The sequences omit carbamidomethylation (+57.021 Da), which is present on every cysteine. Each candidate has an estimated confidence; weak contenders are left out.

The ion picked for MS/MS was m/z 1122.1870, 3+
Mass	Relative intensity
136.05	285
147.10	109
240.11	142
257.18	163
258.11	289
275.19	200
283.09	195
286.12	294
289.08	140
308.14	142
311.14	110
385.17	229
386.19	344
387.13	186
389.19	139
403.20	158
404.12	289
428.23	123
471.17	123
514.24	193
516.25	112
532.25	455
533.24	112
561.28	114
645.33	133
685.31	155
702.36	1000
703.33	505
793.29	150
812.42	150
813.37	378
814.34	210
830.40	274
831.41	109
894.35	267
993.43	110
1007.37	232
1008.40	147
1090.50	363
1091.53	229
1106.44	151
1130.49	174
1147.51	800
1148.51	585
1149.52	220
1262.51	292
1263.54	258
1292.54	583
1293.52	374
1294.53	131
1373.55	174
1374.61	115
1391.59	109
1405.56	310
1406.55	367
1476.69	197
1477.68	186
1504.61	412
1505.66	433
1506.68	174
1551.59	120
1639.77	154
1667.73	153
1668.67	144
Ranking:
#1 GDILTDEYRNDLVYFCQDGPYQGLEQQK - confident
Elemental formula: C147H218N38O51S; Calculated mass: 3363.5354 Da; Explained intensity: 74%; Cleavages seen: 17 of 27; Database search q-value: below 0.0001; Source protein: SnoaL-like domain-containing protein (Tery_5020, Q10UZ2); Location: 75-102; Species: Trichodesmium erythraeum; Residues the ladder does not order: G1-I3, L4-D6, E7-D11, F15-Q17
Interpreted peaks: 147.10 y1, 275.19 y2, 403.20 y3, 532.25 y4, 645.33 y5, 702.36 y6, 830.40 y7, 993.43 y8, 1090.50 y9, 1147.51 y10, 1262.51 y11, 286.12 b3, 308.14 b6^2+, 1292.54 b11, 1405.56 b12, 1504.61 b13, 1667.73 b14, 257.18 y2-H2O, 385.17 y3-H2O, 386.19 y3-NH3, 514.24 y4-H2O, 685.31 y6-NH3, 812.42 y7-H2O, 813.37 y7-NH3, 1130.49 y10-NH3, 1373.55 y12-NH3, 1476.69 a13, 258.11 a3 or y2-NH3, 136.05 imm(Y), 533.24 y4 M+1, 703.33 y6 M+1, 814.34 y7-NH3 M+1, 831.41 y7 M+1, 1091.53 y9 M+1, 1148.51 y10 M+1, 1263.54 y11 M+1, 1293.52 b11 M+1, 1374.61 y12-NH3 M+1, 1505.66 b13 M+1, 1668.67 b14 M+1

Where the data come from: Sample from Trichodesmium erythraeum IMS101. Conditions of this sample: strain: IMS101. Protein digestion was performed with trypsin. Acquisition was done on Orbitrap Fusion. Expect fragment mass errors of up to 0.5 m/z.